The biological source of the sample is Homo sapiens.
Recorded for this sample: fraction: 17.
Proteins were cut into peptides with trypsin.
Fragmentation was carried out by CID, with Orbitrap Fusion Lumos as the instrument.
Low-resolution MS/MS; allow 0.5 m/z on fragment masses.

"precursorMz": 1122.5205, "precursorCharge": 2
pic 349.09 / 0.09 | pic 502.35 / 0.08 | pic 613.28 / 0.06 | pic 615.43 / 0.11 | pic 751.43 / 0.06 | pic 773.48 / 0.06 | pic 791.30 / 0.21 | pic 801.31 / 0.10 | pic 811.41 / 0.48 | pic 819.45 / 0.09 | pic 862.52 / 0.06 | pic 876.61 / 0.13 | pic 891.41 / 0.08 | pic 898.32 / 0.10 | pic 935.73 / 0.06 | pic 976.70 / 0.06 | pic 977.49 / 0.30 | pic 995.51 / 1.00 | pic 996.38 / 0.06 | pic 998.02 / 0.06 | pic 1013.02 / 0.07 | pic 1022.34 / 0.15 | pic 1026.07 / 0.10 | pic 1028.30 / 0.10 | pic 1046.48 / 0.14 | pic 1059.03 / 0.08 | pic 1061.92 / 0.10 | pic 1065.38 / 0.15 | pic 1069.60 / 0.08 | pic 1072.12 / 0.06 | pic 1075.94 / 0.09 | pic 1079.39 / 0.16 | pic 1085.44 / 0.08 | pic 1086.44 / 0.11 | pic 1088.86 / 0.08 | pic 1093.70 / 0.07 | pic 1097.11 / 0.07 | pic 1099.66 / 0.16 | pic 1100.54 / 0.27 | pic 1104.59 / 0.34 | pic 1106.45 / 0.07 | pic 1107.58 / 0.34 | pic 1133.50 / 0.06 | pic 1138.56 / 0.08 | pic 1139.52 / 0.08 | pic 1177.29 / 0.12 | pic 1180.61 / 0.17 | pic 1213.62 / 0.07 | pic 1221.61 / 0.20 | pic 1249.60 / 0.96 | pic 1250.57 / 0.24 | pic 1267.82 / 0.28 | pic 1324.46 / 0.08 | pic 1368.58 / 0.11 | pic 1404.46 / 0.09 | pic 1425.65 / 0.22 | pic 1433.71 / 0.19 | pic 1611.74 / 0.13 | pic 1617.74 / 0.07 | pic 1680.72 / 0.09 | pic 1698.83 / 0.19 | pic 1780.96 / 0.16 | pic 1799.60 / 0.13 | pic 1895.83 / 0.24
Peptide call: [TMT6plex]-GGTTSWGTSGQPSPSYDSSR
P(correct): 99%
Monoisotopic mass: 2243.0294 Da
Error: -1.3 ppm
Backbone bonds with an ion: 12 of 19
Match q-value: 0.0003
Protein match: Transcription factor 12 (TCF12, Q99081)
Identified fragments: [(349.09, "y3"), (615.43, "b5-H2O"), (801.31, "b6-H2O"), (811.41, "y7"), (819.45, "b6"), (876.61, "b7"), (891.41, "y17-H2O++"), (898.32, "y8"), (977.49, "b8"), (995.51, "y9"), (996.38, "y9 isotope"), (1046.48, "b9-H2O"), (1093.70, "a10"), (1104.59, "b10-NH3"), (1106.45, "y10-NH3"), (1180.61, "y11"), (1221.61, "a11"), (1249.60, "b11"), (1368.58, "y13"), (1425.65, "y14"), (1433.71, "b13"), (1611.74, "y15"), (1617.74, "b15"), (1680.72, "y16-H2O"), (1698.83, "y16"), (1780.96, "b16"), (1895.83, "b17")]